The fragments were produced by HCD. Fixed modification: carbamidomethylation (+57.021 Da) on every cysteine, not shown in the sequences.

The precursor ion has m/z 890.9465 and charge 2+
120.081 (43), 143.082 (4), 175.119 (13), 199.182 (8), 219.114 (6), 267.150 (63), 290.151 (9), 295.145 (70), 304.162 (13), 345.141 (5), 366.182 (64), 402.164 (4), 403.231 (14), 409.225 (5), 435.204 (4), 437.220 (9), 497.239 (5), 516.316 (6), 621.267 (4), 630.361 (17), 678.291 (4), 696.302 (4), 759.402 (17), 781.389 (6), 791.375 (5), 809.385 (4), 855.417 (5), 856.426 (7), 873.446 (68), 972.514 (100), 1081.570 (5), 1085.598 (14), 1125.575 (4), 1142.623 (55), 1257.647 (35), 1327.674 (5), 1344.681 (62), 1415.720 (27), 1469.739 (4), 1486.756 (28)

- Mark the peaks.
  175.119 y_1, 304.162 y_2, 403.231 y_3, 516.316 y_4, 630.361 y_5, 759.402 y_6, 873.446 y_7, 972.514 y_8, 1085.598 y_9, 1142.623 y_10, 1257.647 y_11, 1344.681 y_12, 1415.720 y_13, 1486.756 y_14, 295.145 b_2, 366.182 b_3, 437.220 b_4, 696.302 b_7, 809.385 b_8, 856.426 y_7-NH3, 1469.739 y_14-NH3, 621.267 b_6-H2O, 678.291 b_7-H2O, 791.375 b_8-H2O, 267.150 a_2, 409.225 a_4, 781.389 a_8, 143.082 AA internal, 219.114 FA internal, 290.151 FAA internal, 345.141 AASD internal, 120.081 immonium F

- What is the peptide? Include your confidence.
  FFAASDGIVNENLVER
Confidence: confident, 99%
Lower-ranked matches: none found

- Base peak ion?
  Assignment for m/z 972.514: y_8, i.e. the last 8 residues (VNENLVER), charge 1+.

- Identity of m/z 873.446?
  What appears at m/z 873.446 is y_7, namely the last 7 residues (NENLVER), charge 1+.